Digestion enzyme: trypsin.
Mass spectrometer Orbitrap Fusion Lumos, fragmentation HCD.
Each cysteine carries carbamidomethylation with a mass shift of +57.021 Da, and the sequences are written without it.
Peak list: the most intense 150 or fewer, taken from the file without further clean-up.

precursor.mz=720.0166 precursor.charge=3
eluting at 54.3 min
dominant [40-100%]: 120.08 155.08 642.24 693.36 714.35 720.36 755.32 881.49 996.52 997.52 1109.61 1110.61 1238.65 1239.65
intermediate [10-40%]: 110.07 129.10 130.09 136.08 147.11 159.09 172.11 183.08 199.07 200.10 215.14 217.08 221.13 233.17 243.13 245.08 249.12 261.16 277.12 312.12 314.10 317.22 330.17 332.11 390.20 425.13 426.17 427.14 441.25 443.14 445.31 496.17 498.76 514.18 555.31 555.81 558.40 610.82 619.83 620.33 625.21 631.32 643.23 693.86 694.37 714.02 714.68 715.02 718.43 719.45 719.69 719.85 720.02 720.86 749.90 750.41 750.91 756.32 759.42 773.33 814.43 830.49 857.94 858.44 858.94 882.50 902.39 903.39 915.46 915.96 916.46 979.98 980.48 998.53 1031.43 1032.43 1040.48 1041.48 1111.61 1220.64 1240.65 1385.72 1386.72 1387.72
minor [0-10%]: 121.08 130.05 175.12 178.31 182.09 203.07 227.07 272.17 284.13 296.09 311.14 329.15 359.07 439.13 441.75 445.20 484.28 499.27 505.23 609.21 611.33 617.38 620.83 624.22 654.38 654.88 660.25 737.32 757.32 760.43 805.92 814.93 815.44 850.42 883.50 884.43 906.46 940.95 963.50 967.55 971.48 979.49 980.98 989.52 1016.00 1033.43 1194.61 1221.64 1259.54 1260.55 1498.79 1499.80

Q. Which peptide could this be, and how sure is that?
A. QAEDSELFELDYCLKGLK (high, 99%)

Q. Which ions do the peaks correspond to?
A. 147.11 = y1; 317.22 = y3; 445.31 = y4; 558.40 = y5; 881.49 = y7; 441.25 = y7(2+); 996.52 = y8; 498.76 = y8(2+); 1109.61 = y9; 555.31 = y9(2+); 1238.65 = y10; 619.83 = y10(2+); 1385.72 = y11; 693.36 = y11(2+); 1498.79 = y12; 749.90 = y12(2+); 814.43 = y13(2+); 857.94 = y14(2+); 915.46 = y15(2+); 979.98 = y16(2+); 200.10 = b2; 329.15 = b3; 660.25 = b6; 773.33 = b7; 129.10 = y1-18; 130.09 = y1-17; 979.49 = y8-17; 1220.64 = y10-18; 610.82 = y10-18(2+); 906.46 = y15-18(2+); 182.09 = b2-18; 183.08 = b2-17; 311.14 = b3-18; 312.12 = b3-17; 426.17 = b4-18; 514.18 = b5-17; 642.24 = b6-18; 755.32 = b7-18; 902.39 = b8-18; 1031.43 = b9-18; 1259.54 = b11-18; 172.11 = a2; 714.02 = parent-18(3+); 720.02 = parent(3+); 199.07 = SE-18 internal; 203.07 = DS internal; 215.14 = EL-28 internal; 217.08 = SE internal; 227.07 = ED-18 internal; 233.17 = LF-28 internal; 243.13 = EL internal; 245.08 = ED internal; 249.12 = FE-28 internal; 261.16 = LF internal; 277.12 = FE internal; 314.10 = EDS-18 internal; 330.17 = SEL internal; 332.11 = EDS internal; 390.20 = ELF internal; 439.13 = DYC internal; 445.20 = DSEL internal; 505.23 = FELD internal; 120.08 = imm(F); 136.08 = imm(Y); 121.08 = imm(F) M+1; 441.75 = y7(2+) M+1; 499.27 = y8(2+) M+1; 555.81 = y9(2+) M+1; 611.33 = y10-18(2+) M+1; 620.33 = y10(2+) M+1; 620.83 = y10(2+) M+2; 693.86 = y11(2+) M+1; 694.37 = y11(2+) M+2; 714.35 = parent-18(3+) M+1; 714.68 = parent-18(3+) M+2; 715.02 = parent-18(3+) M+3; 750.41 = y12(2+) M+1; 750.91 = y12(2+) M+2; 756.32 = b7-18 M+1; 757.32 = b7-18 M+2; 814.93 = y13(2+) M+1; 858.44 = y14(2+) M+1; 882.50 = y7 M+1; 883.50 = y7 M+2; 903.39 = b8-18 M+1; 915.96 = y15(2+) M+1; 916.46 = y15(2+) M+2; 980.48 = y16(2+) M+1; 980.98 = y16(2+) M+2; 997.52 = y8 M+1; 998.53 = y8 M+2; 1032.43 = b9-18 M+1; 1033.43 = b9-18 M+2; 1110.61 = y9 M+1; 1111.61 = y9 M+2; 1221.64 = y10-18 M+1; 1239.65 = y10 M+1; 1240.65 = y10 M+2; 1260.55 = b11-18 M+1; 1386.72 = y11 M+1; 1387.72 = y11 M+2; 1499.80 = y12 M+1

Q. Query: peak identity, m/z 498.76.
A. m/z 498.76 is identified as y8(2+), representing the last 8 residues (DYCLKGLK), charge 2+.

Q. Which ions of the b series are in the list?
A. b2, b3, b6 and b7.

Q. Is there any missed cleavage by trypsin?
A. 1 skipped, after K15.

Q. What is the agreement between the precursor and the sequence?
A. We calculate m/z 720.0173, so the error is -0.9 ppm.